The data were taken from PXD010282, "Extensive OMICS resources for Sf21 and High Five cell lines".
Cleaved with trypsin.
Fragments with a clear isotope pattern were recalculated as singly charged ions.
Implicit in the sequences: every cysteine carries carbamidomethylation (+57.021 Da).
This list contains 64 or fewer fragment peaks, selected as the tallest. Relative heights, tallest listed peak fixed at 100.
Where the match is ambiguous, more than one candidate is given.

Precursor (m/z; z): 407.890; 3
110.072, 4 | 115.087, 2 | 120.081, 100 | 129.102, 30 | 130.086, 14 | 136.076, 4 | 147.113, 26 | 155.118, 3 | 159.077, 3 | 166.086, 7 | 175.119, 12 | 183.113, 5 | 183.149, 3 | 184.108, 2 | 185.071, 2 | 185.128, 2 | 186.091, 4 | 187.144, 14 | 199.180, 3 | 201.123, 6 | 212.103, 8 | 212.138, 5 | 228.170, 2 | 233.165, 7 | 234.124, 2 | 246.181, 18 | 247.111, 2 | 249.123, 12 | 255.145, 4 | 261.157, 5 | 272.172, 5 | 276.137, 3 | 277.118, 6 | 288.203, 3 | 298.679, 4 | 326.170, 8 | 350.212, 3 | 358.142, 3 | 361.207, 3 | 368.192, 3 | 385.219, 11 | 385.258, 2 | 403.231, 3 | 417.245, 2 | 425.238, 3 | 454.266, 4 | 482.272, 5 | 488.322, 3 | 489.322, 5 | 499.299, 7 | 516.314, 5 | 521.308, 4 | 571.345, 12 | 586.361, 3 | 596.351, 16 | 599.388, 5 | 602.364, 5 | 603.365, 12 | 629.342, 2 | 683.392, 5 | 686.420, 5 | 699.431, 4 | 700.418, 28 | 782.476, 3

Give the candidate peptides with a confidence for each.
{"FEVM(+15.99)KPLDVK": 0.99}

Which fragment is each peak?
147.113 [y1], 246.181 [y2], 361.207 [y3], 571.345 [y5], 277.118 [b2], 129.102 [y1-H2O], 130.086 [y1-NH3], 228.170 [y2-H2O], 782.476 [y7-CH4SO], 249.123 [a2], 326.170 [internal PLD], 425.238 [internal PLDV], 454.266 [internal KPLD], 120.081 [imm(F)]

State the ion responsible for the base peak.
At m/z 120.081: imm(F), corresponding to the immonium ion of phenylalanine.

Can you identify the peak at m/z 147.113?
What appears at m/z 147.113 is y1, namely the last residue (K), charge 1+.